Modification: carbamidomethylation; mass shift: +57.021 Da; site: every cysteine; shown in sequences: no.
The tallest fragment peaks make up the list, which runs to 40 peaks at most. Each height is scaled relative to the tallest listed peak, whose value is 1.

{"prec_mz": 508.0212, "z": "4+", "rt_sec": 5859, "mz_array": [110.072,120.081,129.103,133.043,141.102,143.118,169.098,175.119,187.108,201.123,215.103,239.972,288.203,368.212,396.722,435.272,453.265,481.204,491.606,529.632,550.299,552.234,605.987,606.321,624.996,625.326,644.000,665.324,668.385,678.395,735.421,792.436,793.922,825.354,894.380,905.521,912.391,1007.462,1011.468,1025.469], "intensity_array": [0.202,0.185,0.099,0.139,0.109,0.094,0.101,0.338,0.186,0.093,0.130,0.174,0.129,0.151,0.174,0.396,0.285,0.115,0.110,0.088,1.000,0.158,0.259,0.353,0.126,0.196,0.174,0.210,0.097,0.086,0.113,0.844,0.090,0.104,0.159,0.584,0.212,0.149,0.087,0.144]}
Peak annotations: 792.436 [y6] | 905.521 [y7] | 435.272 [IHAI internal] | 453.265 [y7(2+)] | 110.072 [immonium H] | 187.108 [a2] | 120.081 [immonium F] | 644.000 [y16(3+)] | 396.722 [y6(2+)] | 133.043 [immonium C(cam)] | 215.103 [b2] | 481.204 [DDIH internal] | 793.922 [y13(2+)]
Candidates: {"VDDIHAICSLLKDFLRN": 0.90}
Theoretical neutral mass: 2028.0462 Da; Mass error: +4.6 ppm; Share of listed intensity explained: 42%; Bonds covered: 5 of 16; Source protein: Rac GTPase-activating protein 1 (RACGAP1, Q9H0H5); Residues: 412-428; Protein's organism: Homo sapiens

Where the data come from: In terms of species, the sample is from Homo sapiens. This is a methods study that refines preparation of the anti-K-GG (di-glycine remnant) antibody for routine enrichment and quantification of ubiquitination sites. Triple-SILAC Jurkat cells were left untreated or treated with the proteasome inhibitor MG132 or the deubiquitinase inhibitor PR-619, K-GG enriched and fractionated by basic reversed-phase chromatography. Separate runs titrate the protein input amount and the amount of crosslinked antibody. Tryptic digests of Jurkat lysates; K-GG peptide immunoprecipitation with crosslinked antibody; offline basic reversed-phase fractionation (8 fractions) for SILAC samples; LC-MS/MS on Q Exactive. Conditions of this sample: extract: K-GG peptide immunoprecipitation; dose: 15 mg protein input. Peptides were fragmented with HCD.